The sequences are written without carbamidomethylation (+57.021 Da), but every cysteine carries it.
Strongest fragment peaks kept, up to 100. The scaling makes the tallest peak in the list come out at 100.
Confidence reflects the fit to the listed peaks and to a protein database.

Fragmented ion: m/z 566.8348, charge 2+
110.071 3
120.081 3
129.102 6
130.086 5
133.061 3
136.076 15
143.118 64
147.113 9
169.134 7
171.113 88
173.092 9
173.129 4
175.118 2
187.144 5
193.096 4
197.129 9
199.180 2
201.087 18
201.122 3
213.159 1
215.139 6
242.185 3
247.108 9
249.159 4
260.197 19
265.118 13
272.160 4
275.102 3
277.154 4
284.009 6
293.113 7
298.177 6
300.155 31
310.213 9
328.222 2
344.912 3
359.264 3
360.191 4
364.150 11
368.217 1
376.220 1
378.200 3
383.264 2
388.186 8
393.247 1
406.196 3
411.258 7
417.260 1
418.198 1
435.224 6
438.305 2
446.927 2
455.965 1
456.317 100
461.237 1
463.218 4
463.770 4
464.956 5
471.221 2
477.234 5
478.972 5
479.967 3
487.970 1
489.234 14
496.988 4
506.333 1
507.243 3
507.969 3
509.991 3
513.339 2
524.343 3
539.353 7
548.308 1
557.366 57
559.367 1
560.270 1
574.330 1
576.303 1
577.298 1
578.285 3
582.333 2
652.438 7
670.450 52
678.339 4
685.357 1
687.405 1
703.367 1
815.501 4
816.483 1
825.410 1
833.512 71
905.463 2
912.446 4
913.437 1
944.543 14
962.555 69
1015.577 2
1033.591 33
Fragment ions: y1 +K at 147.113; y2 +L at 260.197; y3 +V at 359.264; y4 +P at 456.317; y5 +T at 557.366; y6 +L at 670.450; y7 +Y at 833.512; y7++ at 417.260; y8 +E at 962.555; y9 +A at 1033.591; b2 +VA at 171.113; b3 +E at 300.155; b4 +Y at 463.218; b5 +L at 576.303; y1-H2O at 129.102; y1-NH3 at 130.086; y2-H2O at 242.185; y4-H2O at 438.305; y5-H2O at 539.353; y6-H2O at 652.438; y7-H2O at 815.501; y7-NH3 at 816.483; y8-H2O at 944.543; y9-H2O at 1015.577; a2 at 143.118; a3 at 272.160; a4 at 435.224; a5 at 548.308; internal PV-CO at 169.134; internal AE-CO at 173.092; internal LT-CO at 187.144; internal PV at 197.129; internal AE at 201.087; internal VL at 213.159; internal LT at 215.139; internal YL-CO at 249.159; internal EY-CO at 265.118; internal EY-H2O at 275.102; internal YL at 277.154; internal EY at 293.113; internal TPV at 298.177; internal PVL at 310.213; internal YLT-H2O at 360.191; internal AEY at 364.150; internal YLT at 378.200; internal EYL-H2O at 388.186; internal EYL at 406.196; internal LTPV at 411.258; internal AEYL at 477.234; internal EYLT at 507.243; imm. Y at 136.076
First choice: VAEYLTPVLK (0.99)
Mods: none
Theoretical neutral mass: 1131.6540 Da
Bonds covered: 9 of 9
Protein match: Ubiquitin-like-conjugating enzyme ATG3 (ATG3, Q9NT62)
Location: 15-24
Neutral mass: 1131.655 Da

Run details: The sample material stems from Homo sapiens. Fragmentation by HCD.